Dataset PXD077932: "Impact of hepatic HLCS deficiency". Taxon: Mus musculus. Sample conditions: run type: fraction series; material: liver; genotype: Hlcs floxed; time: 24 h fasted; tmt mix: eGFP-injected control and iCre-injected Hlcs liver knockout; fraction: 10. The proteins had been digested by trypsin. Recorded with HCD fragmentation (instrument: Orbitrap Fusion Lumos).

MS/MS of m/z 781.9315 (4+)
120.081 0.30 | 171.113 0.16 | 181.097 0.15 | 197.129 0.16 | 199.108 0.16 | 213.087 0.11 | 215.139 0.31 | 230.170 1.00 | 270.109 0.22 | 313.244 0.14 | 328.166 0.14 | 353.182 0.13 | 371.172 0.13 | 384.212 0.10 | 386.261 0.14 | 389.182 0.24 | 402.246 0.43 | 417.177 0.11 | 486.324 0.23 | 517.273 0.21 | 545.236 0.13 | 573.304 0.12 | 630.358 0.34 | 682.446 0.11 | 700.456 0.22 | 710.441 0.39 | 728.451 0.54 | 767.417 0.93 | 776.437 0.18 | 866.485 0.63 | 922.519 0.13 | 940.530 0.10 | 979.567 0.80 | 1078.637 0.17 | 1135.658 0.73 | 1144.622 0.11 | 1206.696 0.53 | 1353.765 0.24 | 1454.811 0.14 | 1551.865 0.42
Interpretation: ELQK[TMT6plex]PDGFQSLTPTFAGVLVHIDNLR (almost certain)
Modifications: a TMT 6/10/11-plex tag on K4
Elemental formula: C139[13C]4H227N36[15N]O41
Calculated monoisotopic mass: 3123.6920 Da
Explained intensity: 91%
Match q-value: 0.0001
Protein match: GDH/6PGL endoplasmic bifunctional protein (H6pd, Q8CFX1)
Position in protein: 320-345
Taxon: Mus musculus
Order not fixed by the main ion series: E1-K4, P5-D6, G7-F8, Q9-T12, N24-R26
Peaks accounted for:
- imm. F, 120.081
- int TP-28, 171.113
- int TP-18, 181.097
- int TP, 199.108
- int PD, 213.087
- a2, 215.139
- cleaved tag, 230.170
- int PDG, 270.109
- b3-18, 353.182
- y6^2, 384.212
- y3, 402.246
- int PDGF, 417.177
- int QK[TMT6plex], 486.324
- y4, 517.273
- int PDGFQ, 545.236
- int PTFAGV, 573.304
- y5, 630.358
- a4, 700.456
- b4-18, 710.441
- b4, 728.451
- y6, 767.417
- y14^2, 776.437
- y7, 866.485
- b6-18, 922.519
- b6, 940.530
- y8, 979.567
- y9, 1078.637
- y10, 1135.658
- b8, 1144.622
- y11, 1206.696
- y12, 1353.765
- y13, 1454.811
- y14, 1551.865